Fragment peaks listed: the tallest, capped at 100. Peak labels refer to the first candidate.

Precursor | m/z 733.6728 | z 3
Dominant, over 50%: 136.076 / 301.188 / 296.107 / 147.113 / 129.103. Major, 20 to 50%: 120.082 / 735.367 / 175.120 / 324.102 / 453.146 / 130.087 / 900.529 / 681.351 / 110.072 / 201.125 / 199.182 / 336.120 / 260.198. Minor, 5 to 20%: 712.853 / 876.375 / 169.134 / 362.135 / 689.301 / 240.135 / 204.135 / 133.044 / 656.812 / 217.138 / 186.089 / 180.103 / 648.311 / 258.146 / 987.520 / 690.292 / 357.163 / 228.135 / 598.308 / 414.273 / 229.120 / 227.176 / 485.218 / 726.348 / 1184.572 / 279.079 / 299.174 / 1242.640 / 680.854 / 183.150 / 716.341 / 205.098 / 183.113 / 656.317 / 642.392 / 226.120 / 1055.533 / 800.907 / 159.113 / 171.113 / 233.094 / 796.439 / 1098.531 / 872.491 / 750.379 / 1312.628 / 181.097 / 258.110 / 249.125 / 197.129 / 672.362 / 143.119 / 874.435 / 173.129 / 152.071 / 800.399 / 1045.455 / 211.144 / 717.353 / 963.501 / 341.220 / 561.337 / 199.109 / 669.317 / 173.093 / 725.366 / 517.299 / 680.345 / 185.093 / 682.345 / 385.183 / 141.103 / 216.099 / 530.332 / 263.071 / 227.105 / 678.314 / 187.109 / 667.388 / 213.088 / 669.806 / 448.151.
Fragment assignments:
136.076: imm. Y
296.107: a2+
147.113: y1+
129.103: y1-H2O+
120.082: imm. F
324.102: b2+
453.146: b3+
130.087: y1-NH3+
110.072: imm. H
260.198: y2+
133.044: a1+
656.812: y11++
648.311: y11-NH3++
1184.572: y10+
1055.533: y9+
800.907: y14++ M+1
796.439: y7+
1312.628: y11+
800.399: y14++
530.332: y5+
667.388: y6+
Possible peptides:
#1 C[+57.0215]YEFTSVQEC[+57.0215]VEHAAQLK - secure
Modifications: carbamidomethylation on C1 and carbamidomethylation on C10
Formula: C94H143N25O32S2
Monoisotopic mass: 2197.9772 Da
Precursor mass error: +8.8 ppm
Matched intensity: 36%
Neutral mass: 2197.997 Da
Order not shown by the fragments: C1-Y2, T5-V7, C10-V11, A14-Q16

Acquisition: Digestion was done with trypsin. Acquired on Q Exactive HF-X with HCD.